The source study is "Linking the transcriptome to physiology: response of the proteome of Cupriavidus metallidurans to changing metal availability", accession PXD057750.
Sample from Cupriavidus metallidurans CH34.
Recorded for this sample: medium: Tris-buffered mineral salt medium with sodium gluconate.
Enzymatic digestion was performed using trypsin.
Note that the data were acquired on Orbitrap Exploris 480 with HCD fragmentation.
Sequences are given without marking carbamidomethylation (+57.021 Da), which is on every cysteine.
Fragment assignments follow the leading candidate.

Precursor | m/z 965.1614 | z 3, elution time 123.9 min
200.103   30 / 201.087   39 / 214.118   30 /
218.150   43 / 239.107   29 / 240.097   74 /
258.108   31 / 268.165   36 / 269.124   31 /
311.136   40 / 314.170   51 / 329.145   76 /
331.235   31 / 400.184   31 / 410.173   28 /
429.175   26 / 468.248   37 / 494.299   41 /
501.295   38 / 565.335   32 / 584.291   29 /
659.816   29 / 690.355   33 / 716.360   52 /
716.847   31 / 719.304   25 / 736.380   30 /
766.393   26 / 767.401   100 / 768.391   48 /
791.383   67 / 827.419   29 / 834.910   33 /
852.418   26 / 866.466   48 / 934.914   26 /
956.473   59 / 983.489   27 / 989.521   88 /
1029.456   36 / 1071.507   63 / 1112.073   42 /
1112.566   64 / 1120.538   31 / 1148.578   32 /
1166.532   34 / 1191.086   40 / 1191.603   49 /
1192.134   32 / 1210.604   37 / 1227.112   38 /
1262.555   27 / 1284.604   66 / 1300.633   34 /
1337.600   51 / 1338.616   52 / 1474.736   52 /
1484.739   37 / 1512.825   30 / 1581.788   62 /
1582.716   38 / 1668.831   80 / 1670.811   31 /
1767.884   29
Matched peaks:
y_18++: 989.521
y_15+: 1668.831
int(AEQ): 329.145
y_21++ iso1: 1112.566
y_13+: 1474.736
b_3+: 314.170
b_24-H2O++: 1191.603
y_2+: 218.150
y_21++: 1112.073
y_4+: 494.299
int(AEQ-H2O): 311.136
y_15++: 834.910
y_5+: 565.335
int(AEQA): 400.184
y_3+: 331.235
y_16+: 1767.884
Proposed peptide: IAEQASASGTPIVGHSDFTAFQLAYLAK
Posterior probability: 90%
Molecular formula: C131H201N33O41
Calculated monoisotopic mass: 2892.4658 Da
Backbone bonds with an ion: 10 of 27
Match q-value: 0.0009
Protein's organism: Cupriavidus metallidurans
Observed mass: 2892.462 Da